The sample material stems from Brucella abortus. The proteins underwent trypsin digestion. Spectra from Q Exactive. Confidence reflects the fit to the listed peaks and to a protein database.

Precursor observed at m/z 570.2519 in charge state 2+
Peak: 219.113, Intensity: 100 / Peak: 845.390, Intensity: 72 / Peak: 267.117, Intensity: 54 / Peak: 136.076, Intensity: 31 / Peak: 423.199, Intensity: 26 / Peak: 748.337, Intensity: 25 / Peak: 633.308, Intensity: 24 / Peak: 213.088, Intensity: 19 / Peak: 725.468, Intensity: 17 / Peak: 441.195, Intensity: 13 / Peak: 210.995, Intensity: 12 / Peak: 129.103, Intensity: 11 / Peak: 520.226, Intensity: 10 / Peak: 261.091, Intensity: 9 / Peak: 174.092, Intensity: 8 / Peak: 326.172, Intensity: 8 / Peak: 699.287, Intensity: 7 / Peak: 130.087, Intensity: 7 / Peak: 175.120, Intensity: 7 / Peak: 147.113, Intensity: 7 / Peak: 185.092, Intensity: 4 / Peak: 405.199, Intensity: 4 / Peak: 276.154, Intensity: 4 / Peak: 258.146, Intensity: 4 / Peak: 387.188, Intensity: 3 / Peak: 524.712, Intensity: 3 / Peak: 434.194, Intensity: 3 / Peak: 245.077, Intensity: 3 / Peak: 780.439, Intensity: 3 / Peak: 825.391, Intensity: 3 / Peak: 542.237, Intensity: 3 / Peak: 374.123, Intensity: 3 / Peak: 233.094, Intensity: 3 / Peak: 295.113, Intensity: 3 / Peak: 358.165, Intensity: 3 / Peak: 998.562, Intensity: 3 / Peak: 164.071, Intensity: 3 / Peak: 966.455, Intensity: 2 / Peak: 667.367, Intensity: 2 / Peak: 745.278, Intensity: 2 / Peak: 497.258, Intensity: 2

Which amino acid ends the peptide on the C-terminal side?
K (lysine).

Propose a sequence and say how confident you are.
YMPDIDEEK
Estimated confidence: almost certain

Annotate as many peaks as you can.
129.103,y1-H2O
130.087,y1-NH3
136.076,Imm-Y
147.113,y1
185.092,internal PD-CO
213.088,internal PD
245.077,internal DE
258.146,y2-H2O
267.117,a2
276.154,y2
295.113,b2
326.172,internal PDI
374.123,internal DEE
387.188,y3-H2O
405.199,y3
423.199,y7²⁺
441.195,internal PDID
520.226,y4
633.308,y5
699.287,internal PDIDEE
748.337,y6
845.390,y7

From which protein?
Fumarate hydratase class I (fumB, Q57DG1), residues 343 to 351.